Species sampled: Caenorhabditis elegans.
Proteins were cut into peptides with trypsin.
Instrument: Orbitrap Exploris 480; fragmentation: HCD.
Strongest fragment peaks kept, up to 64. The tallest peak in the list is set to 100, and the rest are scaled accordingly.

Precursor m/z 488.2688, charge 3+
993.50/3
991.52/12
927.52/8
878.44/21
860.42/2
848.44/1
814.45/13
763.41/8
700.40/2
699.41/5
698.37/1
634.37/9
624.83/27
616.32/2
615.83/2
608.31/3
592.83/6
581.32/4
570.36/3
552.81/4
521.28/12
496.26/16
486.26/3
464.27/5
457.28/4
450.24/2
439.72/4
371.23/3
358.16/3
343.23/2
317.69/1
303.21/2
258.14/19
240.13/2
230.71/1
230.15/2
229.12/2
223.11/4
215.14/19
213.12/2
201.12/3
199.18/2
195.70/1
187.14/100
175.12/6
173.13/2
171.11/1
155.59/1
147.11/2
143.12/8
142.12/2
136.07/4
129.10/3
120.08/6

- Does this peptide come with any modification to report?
  Yes. The peptide carries the following: oxidation on M11.

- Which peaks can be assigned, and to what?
  175.12 is y1 +R; 303.21 is y2 +K; 450.24 is y3 +M(ox); 521.28 is y4 +A; 634.37 is y5 +I; 317.69 is y5(2+); 763.41 is y6 +E; 878.44 is y7 +D; 439.72 is y7(2+); 991.52 is y8 +L; 496.26 is y8(2+); 552.81 is y9(2+) +I; 581.32 is y10(2+) +G; 624.83 is y11(2+) +S; 215.14 is b2 +TL; 457.28 is y4-CH4SO; 699.41 is y6-CH4SO; 860.42 is y7-H2O; 464.27 is y8-CH4SO(2+); 592.83 is y11-CH4SO(2+); 615.83 is y11-H2O(2+); 616.32 is y11-NH3(2+); 187.14 is a2; 143.12 is internal GI-CO; 171.11 is internal GI; 173.13 is internal LS-CO; 201.12 is internal LS; 229.12 is internal LD; 240.13 is internal LSG-H2O; 258.14 is internal LSG; 358.16 is internal LDE; 371.23 is internal LSGI

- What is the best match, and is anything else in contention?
  - TLSGILDEIAM(ox)KR - near certain

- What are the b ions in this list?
  b2.

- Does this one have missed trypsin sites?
  missed=1; after K12.